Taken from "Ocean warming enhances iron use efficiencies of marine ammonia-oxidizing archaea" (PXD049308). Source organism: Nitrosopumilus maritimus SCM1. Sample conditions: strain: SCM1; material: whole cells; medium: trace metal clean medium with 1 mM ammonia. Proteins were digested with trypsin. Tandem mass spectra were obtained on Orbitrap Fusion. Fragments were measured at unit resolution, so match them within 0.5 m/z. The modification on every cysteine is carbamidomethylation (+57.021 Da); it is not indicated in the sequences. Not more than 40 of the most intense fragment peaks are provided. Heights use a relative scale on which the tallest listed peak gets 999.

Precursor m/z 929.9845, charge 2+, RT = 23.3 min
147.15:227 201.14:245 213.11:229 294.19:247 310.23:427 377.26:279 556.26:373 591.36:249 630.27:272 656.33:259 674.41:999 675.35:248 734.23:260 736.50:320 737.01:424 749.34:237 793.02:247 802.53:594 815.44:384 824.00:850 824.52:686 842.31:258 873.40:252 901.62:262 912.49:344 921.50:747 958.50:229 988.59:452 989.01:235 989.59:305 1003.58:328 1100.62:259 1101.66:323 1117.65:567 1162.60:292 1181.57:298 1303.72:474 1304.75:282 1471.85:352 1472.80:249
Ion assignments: 147.15 = y(1), 213.11 = b(2), 310.23 = b(3)-NH3, 377.26 = y(3), 556.26 = b(5), 656.33 = y(6)-H2O, 674.41 = y(6), 675.35 = y(6) M+1, 802.53 = y(7), 824.00 = y(14)++, 873.40 = y(15)++, 901.62 = y(8), 958.50 = b(8), 988.59 = y(9), 1100.62 = y(10)-NH3, 1117.65 = y(10), 1303.72 = y(11), 1304.75 = y(11) M+1
Top candidate: LVNNDWESVKPSLTEK [near certain]
Chemical formula: C82H131N21O28
Share of listed intensity explained: 50%
Bond coverage: 10 of 15
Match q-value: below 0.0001
Source protein: Uncharacterized protein (Nmar_0630, A9A397)
Position in protein: 318-333
Neutral mass: 1857.954 Da
Order not shown by the fragments: N3-D5, P11-L13, T14-E15